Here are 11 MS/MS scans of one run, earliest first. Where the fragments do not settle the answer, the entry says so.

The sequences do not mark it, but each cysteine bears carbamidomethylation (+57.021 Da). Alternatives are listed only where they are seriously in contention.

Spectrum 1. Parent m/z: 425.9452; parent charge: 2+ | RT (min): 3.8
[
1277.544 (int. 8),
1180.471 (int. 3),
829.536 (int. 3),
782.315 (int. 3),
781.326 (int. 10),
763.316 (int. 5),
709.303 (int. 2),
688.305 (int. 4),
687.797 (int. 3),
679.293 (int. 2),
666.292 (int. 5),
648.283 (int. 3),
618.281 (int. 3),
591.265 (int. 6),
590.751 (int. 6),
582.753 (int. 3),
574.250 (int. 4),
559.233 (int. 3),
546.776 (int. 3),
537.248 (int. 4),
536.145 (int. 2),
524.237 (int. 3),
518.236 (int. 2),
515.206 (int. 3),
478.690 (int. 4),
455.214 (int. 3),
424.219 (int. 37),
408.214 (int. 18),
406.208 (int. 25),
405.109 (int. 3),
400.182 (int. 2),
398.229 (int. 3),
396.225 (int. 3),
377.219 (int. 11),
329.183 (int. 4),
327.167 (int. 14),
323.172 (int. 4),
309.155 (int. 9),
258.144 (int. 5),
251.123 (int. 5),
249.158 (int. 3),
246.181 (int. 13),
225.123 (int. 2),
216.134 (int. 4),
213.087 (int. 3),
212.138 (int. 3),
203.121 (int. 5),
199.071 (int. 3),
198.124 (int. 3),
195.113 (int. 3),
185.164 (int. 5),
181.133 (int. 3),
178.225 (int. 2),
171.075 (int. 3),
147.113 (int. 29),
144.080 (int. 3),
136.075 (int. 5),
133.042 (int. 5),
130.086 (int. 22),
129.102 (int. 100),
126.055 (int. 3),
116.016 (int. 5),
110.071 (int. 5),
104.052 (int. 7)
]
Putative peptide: unassigned

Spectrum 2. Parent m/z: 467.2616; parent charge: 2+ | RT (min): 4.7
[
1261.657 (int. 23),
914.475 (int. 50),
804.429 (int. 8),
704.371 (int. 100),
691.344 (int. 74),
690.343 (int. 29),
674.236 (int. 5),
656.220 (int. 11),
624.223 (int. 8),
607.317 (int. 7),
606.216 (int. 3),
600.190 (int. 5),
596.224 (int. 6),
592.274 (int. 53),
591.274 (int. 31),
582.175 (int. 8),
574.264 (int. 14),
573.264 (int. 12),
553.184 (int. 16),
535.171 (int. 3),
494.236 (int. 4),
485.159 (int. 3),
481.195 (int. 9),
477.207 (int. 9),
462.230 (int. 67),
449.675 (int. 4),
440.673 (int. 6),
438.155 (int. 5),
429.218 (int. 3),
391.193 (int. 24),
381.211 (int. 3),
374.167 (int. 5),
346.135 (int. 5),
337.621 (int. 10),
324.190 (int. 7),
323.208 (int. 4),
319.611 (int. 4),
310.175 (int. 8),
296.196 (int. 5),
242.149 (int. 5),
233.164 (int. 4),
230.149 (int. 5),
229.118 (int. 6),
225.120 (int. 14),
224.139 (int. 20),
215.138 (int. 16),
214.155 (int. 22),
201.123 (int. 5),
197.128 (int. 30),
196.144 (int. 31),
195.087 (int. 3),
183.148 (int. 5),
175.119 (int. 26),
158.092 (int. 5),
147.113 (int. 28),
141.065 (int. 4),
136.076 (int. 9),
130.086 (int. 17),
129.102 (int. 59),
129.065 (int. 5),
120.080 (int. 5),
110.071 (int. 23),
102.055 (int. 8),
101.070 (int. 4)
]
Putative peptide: not identified

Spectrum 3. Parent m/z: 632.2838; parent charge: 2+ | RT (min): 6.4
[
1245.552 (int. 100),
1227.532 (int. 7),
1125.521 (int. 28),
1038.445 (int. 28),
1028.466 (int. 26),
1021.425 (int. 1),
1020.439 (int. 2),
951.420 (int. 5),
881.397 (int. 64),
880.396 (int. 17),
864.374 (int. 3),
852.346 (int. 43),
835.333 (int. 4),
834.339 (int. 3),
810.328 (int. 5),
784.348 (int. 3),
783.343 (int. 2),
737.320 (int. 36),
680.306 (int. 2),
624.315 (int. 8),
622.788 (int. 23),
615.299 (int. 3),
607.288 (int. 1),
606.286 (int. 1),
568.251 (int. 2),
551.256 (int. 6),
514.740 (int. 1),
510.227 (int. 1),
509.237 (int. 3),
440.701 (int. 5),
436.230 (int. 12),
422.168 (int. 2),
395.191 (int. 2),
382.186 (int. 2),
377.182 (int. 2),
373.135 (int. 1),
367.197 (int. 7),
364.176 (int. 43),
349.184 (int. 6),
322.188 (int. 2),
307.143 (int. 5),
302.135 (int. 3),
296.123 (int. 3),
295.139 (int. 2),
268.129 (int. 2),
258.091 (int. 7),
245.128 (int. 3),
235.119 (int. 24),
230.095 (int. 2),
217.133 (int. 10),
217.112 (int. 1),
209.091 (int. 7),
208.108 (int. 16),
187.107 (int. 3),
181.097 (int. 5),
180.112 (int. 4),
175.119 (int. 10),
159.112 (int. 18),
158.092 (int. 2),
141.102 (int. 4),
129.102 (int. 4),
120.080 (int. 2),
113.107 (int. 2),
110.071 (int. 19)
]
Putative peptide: QPSVDGEDNFR - 99%
Fragment annotation:
[
1245.552 (int. 100) [unknown],
1227.532 (int. 7) [unknown],
1125.521 (int. 28) [unknown],
1038.445 (int. 28) [y9],
1028.466 (int. 26) [unknown],
1021.425 (int. 1) [y9-NH3],
1020.439 (int. 2) [y9-H2O],
951.420 (int. 5) [y8],
881.397 (int. 64) [unknown],
880.396 (int. 17) [unknown],
864.374 (int. 3) [unknown],
852.346 (int. 43) [y7],
835.333 (int. 4) [unknown],
834.339 (int. 3) [y7-H2O],
810.328 (int. 5) [b8-H2O],
784.348 (int. 3) [unknown],
783.343 (int. 2) [unknown],
737.320 (int. 36) [y6],
680.306 (int. 2) [y5],
624.315 (int. 8) [unknown],
622.788 (int. 23) [unknown],
615.299 (int. 3) [unknown],
607.288 (int. 1) [unknown],
606.286 (int. 1) [unknown],
568.251 (int. 2) [y10^2],
551.256 (int. 6) [y4],
514.740 (int. 1) [unknown],
510.227 (int. 1) [unknown],
509.237 (int. 3) [b5-H2O],
440.701 (int. 5) [unknown],
436.230 (int. 12) [y3],
422.168 (int. 2) [unknown],
395.191 (int. 2) [b4-NH3],
382.186 (int. 2) [unknown],
377.182 (int. 2) [unknown],
373.135 (int. 1) [unknown],
367.197 (int. 7) [unknown],
364.176 (int. 43) [unknown],
349.184 (int. 6) [unknown],
322.188 (int. 2) [y2],
307.143 (int. 5) [unknown],
302.135 (int. 3) [internal-SVD],
296.123 (int. 3) [b3-NH3],
295.139 (int. 2) [b3-H2O],
268.129 (int. 2) [unknown],
258.091 (int. 7) [unknown],
245.128 (int. 3) [unknown],
235.119 (int. 24) [unknown],
230.095 (int. 2) [unknown],
217.133 (int. 10) [unknown],
217.112 (int. 1) [unknown],
209.091 (int. 7) [b2-NH3],
208.108 (int. 16) [b2-H2O],
187.107 (int. 3) [unknown],
181.097 (int. 5) [unknown],
180.112 (int. 4) [unknown],
175.119 (int. 10) [y1],
159.112 (int. 18) [unknown],
158.092 (int. 2) [y1-NH3],
141.102 (int. 4) [unknown],
129.102 (int. 4) [unknown],
120.080 (int. 2) [immonium F],
113.107 (int. 2) [unknown],
110.071 (int. 19) [unknown]
]

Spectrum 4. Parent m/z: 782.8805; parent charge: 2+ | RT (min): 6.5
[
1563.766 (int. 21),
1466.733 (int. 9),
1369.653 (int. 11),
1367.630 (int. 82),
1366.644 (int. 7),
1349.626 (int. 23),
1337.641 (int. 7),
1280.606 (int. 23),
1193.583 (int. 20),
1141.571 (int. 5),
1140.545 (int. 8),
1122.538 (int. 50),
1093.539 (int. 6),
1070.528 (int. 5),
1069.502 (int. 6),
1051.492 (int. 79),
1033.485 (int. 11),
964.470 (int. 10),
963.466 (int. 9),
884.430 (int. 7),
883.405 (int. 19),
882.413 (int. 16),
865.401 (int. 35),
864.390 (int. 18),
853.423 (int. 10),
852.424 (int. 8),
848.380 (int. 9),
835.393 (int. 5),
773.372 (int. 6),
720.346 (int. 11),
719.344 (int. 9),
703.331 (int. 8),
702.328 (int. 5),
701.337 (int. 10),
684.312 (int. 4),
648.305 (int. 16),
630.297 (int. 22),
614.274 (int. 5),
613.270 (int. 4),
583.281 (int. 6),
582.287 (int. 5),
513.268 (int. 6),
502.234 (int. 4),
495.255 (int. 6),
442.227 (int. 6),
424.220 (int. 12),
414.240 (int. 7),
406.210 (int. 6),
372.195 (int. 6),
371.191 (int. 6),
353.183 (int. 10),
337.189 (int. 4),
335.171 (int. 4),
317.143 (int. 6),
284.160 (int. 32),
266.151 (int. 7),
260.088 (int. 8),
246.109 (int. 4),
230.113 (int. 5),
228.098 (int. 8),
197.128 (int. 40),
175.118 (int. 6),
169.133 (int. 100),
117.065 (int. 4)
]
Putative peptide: no reliable match

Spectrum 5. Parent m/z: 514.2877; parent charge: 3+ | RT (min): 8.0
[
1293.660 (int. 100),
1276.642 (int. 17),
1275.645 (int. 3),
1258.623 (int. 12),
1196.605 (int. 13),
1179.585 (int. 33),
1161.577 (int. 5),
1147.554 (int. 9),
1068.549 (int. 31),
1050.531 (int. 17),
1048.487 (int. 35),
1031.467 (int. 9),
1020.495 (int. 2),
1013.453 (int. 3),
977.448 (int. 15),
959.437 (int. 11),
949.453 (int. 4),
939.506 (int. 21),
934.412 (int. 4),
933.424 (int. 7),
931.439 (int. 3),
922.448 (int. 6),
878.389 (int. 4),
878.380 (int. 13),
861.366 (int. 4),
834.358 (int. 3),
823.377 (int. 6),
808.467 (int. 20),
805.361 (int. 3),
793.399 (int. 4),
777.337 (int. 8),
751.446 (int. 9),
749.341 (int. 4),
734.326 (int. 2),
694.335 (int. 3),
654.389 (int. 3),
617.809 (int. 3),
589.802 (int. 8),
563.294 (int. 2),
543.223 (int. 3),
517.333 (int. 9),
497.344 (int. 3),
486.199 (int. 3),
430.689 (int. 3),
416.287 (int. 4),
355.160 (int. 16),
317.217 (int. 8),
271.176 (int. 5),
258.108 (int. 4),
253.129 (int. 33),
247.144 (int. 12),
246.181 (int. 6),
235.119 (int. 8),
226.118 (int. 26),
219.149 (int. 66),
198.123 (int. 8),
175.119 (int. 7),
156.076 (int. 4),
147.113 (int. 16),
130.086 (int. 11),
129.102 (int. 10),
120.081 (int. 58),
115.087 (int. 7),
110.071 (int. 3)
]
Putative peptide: no reliable match

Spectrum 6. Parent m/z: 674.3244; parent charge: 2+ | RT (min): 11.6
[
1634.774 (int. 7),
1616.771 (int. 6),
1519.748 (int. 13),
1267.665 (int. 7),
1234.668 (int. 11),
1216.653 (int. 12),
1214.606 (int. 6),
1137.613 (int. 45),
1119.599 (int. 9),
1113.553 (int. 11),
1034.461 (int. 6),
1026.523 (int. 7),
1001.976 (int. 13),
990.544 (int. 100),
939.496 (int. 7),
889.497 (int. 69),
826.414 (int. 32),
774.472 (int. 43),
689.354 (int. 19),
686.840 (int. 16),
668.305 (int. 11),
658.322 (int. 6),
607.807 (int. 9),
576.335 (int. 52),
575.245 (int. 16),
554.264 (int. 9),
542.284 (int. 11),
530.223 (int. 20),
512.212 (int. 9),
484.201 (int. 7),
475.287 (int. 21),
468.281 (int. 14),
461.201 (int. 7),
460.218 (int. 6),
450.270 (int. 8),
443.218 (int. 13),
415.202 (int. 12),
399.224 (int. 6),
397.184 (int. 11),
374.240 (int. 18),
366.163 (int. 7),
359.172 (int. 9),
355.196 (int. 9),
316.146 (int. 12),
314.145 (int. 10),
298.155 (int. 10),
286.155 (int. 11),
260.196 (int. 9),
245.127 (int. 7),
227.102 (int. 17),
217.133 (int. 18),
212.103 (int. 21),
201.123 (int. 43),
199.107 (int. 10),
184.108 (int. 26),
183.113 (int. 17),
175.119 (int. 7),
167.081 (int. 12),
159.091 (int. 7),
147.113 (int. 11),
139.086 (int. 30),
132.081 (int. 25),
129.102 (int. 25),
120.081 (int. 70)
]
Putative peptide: no confident match

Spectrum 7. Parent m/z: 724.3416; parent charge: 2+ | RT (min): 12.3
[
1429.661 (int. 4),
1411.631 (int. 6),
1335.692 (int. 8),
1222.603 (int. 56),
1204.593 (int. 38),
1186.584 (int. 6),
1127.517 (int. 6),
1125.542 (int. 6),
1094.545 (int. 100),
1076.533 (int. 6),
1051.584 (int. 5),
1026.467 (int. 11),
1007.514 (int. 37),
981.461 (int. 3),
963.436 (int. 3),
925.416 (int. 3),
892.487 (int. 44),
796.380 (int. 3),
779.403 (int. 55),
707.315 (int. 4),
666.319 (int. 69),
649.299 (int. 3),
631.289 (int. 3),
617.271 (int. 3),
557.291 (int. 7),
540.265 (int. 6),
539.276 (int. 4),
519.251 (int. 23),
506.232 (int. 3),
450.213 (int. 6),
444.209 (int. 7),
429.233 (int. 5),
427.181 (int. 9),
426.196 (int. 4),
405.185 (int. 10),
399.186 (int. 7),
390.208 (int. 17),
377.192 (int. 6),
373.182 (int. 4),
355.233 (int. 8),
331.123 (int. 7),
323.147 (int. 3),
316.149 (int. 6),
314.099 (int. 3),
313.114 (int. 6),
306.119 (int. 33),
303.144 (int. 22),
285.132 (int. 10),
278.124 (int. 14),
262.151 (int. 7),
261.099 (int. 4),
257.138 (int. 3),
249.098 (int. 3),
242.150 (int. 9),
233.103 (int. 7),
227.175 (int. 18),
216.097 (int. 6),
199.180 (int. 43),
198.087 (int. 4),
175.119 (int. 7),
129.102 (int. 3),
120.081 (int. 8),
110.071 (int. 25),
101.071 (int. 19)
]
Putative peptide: not identified
A peptide near this m/z would explain some peaks: ILQSDLLFEQSR, 2+, precursor 724.89. Ions: y1 175.119, b2 227.175, y2 262.151, b3 355.233, y3 390.208, y4 519.251, b5 557.291, y5 666.319, y6 779.403, y7 892.487, y8 1007.514, y9 1094.545, y10 1222.603, y11 1335.692

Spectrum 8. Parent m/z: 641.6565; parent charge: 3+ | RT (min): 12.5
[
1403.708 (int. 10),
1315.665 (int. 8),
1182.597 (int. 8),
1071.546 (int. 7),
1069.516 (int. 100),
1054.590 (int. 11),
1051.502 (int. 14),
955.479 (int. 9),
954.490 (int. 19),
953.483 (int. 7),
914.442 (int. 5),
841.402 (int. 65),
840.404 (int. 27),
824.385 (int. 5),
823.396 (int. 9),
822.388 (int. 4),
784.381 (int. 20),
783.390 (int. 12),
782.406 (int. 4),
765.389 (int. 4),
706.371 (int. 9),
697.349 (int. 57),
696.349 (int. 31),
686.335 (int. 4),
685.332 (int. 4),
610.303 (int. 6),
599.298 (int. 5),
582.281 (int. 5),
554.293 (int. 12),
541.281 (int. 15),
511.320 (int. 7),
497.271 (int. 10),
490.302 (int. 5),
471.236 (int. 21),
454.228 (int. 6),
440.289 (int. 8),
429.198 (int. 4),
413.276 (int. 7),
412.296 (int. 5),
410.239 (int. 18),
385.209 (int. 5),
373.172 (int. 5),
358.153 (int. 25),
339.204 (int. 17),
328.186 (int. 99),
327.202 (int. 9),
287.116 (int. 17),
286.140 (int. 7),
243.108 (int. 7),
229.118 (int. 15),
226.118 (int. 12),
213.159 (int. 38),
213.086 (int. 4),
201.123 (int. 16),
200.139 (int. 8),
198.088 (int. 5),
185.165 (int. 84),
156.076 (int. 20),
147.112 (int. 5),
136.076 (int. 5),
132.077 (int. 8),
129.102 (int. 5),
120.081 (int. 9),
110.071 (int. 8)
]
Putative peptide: not identified

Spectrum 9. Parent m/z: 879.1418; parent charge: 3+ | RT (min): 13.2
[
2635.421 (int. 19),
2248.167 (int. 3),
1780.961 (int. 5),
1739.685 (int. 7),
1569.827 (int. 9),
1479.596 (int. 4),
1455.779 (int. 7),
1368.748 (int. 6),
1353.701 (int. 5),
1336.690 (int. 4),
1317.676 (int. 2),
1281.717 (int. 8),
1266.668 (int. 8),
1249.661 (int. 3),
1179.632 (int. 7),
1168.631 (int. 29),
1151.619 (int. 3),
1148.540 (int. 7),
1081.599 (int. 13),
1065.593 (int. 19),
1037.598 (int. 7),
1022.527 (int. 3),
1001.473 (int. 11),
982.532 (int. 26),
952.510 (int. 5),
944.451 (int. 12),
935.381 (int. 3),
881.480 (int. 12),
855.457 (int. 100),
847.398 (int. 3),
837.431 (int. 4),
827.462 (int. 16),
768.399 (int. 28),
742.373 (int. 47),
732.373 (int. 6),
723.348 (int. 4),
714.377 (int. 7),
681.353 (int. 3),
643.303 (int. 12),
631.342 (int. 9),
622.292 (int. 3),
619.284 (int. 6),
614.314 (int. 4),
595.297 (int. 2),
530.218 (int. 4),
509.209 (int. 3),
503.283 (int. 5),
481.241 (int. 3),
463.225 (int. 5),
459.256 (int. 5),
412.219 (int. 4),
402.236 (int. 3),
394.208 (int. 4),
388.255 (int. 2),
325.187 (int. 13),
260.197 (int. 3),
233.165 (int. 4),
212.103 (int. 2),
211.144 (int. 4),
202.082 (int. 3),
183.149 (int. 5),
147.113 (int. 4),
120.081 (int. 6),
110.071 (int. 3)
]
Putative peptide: not identified

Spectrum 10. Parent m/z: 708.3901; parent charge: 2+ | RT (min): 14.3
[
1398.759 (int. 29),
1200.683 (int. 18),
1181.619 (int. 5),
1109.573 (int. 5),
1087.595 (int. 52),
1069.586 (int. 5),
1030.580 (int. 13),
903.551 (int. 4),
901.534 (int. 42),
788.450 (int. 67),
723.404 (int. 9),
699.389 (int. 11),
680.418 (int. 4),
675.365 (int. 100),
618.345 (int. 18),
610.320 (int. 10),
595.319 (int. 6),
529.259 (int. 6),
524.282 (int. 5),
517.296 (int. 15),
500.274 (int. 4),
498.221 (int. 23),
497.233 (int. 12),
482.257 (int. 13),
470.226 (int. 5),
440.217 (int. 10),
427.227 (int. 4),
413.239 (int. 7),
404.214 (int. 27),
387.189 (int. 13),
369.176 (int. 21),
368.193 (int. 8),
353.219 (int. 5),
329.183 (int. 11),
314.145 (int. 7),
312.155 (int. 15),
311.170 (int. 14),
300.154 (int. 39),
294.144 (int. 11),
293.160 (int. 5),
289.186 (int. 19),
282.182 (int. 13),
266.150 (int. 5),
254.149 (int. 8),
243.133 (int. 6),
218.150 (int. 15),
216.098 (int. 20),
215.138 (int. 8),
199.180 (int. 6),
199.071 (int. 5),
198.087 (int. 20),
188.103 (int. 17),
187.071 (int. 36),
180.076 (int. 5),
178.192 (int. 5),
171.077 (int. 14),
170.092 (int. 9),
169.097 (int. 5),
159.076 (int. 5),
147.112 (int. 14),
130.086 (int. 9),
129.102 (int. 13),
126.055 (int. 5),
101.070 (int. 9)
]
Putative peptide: no peptide assigned

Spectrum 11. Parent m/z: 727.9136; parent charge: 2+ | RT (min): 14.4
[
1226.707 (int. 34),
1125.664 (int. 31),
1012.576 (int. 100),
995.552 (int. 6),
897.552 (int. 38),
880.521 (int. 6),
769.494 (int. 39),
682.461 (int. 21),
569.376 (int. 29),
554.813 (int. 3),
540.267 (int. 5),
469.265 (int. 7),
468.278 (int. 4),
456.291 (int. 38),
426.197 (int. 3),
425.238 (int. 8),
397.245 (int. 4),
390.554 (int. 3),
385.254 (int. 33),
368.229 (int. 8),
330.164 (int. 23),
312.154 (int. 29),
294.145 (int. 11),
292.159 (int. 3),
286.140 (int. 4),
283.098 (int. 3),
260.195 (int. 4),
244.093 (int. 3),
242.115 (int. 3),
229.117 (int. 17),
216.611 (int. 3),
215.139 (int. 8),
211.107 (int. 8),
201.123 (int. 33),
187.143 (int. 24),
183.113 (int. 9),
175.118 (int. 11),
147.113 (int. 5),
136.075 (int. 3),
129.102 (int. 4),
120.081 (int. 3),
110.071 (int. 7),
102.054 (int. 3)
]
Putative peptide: none found

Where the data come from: Digestion of the proteins employed trypsin. Acquired on Orbitrap Fusion Lumos.